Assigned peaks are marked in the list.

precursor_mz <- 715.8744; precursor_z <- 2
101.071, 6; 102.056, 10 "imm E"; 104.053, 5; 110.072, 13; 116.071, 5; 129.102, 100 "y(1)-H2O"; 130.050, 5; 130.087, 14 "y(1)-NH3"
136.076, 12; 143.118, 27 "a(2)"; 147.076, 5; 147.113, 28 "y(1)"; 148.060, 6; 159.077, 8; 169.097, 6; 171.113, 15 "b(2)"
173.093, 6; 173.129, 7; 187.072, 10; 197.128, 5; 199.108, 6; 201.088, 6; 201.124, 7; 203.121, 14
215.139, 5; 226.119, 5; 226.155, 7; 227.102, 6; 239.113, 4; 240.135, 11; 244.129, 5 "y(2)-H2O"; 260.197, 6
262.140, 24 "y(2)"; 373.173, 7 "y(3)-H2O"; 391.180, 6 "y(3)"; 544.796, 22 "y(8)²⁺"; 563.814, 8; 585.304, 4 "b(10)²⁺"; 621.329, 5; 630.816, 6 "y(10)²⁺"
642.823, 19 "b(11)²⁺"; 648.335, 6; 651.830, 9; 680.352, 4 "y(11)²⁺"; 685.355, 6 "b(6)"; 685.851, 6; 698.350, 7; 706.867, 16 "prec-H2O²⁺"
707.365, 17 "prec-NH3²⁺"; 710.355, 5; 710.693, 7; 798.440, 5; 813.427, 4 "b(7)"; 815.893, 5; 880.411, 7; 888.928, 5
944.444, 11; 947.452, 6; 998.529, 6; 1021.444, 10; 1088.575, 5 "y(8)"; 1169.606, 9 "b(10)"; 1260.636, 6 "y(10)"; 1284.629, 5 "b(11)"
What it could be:
1. AVGDWRKNIEDK	very strong, 99%
Calculated mass: 1429.7314 Da | Precursor error: +2.0 ppm | Share of listed intensity explained: 56% | Protein match: Troponin I (B9VJM2) | Precursor neutral mass: 1429.734 Da

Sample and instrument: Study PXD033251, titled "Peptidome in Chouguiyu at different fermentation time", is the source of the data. Sample: Siniperca chuatsi. Fish homogenised in 0.01 M HCl, ethanol precipitation of protein, desalting, lyophilisation, Oasis HLB and MCX cleanup; Easy-nLC 1200 C18 90 min gradient, Q Exactive HF-X positive mode, m/z 350-1500, data-dependent top-20 MS/MS. Experimental condition: material: fermented fish (Chouguiyu); treatment: spontaneous fermentation; time: 8 days fermentation; extract: peptide extract (0.01 M HCl, ethanol deproteinised). No protease was added before measurement. Dissociation method: HCD.